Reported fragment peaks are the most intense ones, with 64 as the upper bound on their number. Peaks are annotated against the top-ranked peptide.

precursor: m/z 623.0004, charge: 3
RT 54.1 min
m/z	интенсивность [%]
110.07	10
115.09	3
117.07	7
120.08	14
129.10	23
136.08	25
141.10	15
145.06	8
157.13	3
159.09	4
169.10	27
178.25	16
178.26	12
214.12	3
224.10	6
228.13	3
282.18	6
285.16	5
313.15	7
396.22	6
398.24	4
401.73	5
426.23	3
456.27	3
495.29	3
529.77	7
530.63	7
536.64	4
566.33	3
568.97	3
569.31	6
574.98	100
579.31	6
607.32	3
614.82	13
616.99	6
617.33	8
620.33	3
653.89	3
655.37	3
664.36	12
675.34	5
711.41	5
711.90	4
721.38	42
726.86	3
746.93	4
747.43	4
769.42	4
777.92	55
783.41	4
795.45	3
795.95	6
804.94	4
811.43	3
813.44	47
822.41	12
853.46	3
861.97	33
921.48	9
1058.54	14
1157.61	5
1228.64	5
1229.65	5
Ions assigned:
675.34  y6
822.41  y7
921.48  y8
1058.54  y9
529.77  y9^2
1157.61  y10
579.31  y10^2
1228.64  y11
614.82  y11^2
664.36  y12^2
721.38  y13^2
777.92  y14^2
813.44  y15^2
861.97  y16^2
574.98  y16^3
145.06  b2
313.15  b4
426.23  b5
769.42  y14-NH3^2
853.46  y16-NH3^2
224.10  b3-H2O
117.07  a2
214.12  a3
285.16  a4
398.24  a5
616.99  prec-H2O^3
141.10  int PA-CO
169.10  int PA
228.13  int IN
282.18  int PAI
396.22  int PAIN
495.29  int PAINV
566.33  int PAINVA
110.07  Imm-H
120.08  Imm-F
617.33  prec-H2O^3 isotope
1229.65  y11 isotope
Call: GSPAINVAVHVFRKAADD (0.99)
Mods: none
Elemental formula: C82H131N25O25
Calculated mass: 1865.9748 Da
Matched intensity: 76%
Backbone bonds with an ion: 11 of 17
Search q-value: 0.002
Source protein: Transthyretin (TTR, P02766)
Protein positions: 42-59
Species: Homo sapiens
Observed mass: 1865.979 Da
Order not fixed by the main ion series: G1-S2, R13-D18

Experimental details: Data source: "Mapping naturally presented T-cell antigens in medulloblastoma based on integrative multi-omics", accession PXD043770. Origin (species): Homo sapiens. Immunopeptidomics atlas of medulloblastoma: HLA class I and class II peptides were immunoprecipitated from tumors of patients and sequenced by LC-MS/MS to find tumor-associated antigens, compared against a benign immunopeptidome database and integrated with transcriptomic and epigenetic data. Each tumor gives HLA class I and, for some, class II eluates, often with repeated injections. Experimental condition: material: brain tumor tissue; clinical group: medulloblastoma; extract: HLA class II immunoprecipitation (Tü39 and L243). Undigested sample; no protease applied. MS/MS on Orbitrap Fusion Lumos, fragmentation by HCD.